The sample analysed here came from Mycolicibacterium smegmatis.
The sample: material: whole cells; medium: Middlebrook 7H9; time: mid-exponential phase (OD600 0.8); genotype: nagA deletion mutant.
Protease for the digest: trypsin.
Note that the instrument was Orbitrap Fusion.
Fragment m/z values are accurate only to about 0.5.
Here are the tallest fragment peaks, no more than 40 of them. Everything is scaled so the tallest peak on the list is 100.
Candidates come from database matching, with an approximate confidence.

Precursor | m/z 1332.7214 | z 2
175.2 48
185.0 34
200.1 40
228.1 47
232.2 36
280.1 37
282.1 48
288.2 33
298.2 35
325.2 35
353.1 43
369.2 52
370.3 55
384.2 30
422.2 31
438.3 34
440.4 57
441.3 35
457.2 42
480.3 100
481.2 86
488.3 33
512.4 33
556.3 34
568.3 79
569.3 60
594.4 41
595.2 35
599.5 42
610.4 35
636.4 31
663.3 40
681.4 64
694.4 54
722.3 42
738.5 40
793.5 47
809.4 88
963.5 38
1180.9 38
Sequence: SPLAAQLGAIGAPTPLAGDAVVVDTFGR (confidence 0.99)
Formula: C119H194N32O37; Precursor error: -0.0 ppm; Explained intensity: 44%; Cleavages seen: 14 of 27; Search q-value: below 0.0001; From protein: Methyltransferase type 11 (MSMEI_4202, I7GD84); Position in protein: 233-260; Residues whose order the peaks leave open: S1-P2, I10-D19, A20-V21, V23-D24, T25-F26
Matched peaks: 480.3: y4 | 809.4: b9 | 568.3: b6 | 681.4: b7 | 440.4: b5 | 694.4: y6 | 369.2: b4 | 175.2: y1 | 793.5: y7 | 738.5: b8 | 963.5: y9 | 280.1: b3-18 | 232.2: y2 | 298.2: b3 | 185.0: b2